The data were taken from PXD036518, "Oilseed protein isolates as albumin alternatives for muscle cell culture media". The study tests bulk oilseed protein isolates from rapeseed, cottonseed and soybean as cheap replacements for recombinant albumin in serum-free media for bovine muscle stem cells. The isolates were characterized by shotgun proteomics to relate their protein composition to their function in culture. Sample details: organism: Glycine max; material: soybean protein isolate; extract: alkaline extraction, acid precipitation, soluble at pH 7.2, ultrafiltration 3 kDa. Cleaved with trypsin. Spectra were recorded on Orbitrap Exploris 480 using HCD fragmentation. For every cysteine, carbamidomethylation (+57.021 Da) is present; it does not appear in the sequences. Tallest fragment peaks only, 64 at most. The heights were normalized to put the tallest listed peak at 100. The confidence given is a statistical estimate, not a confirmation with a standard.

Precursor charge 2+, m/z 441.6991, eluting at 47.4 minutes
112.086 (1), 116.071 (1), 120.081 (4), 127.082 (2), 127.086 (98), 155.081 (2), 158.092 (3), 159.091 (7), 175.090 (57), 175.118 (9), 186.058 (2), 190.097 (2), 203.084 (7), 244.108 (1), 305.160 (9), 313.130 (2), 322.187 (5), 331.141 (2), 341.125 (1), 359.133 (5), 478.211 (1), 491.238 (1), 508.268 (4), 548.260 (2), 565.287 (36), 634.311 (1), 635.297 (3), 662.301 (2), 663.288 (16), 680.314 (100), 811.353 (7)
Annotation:
- Imm-R-NH3, 112.086
- Imm-F, 120.081
- y1-NH3, 158.092
- Imm-W, 159.091
- a2, 175.090
- y1, 175.118
- b2, 203.084
- internal GW, 244.108
- y2-NH3, 305.160
- y2, 322.187
- internal DGW, 359.133
- y3-NH3, 491.238
- y3, 508.268
- y4-NH3, 548.260
- y4, 565.287
- y5-H2O, 662.301
- y5-NH3, 663.288
- y5, 680.314
- y6, 811.353
Best candidate: AMDGWFR (99%)
PTMs: none | Elemental formula: C40H55N11O10S | Calculated monoisotopic mass: 881.3854 Da | Precursor mass error: -2.0 ppm | Matched intensity: 70% | Cleavages seen: 6 of 6 | Specificity: one end was not made by the enzyme | Stretches of unproven order: none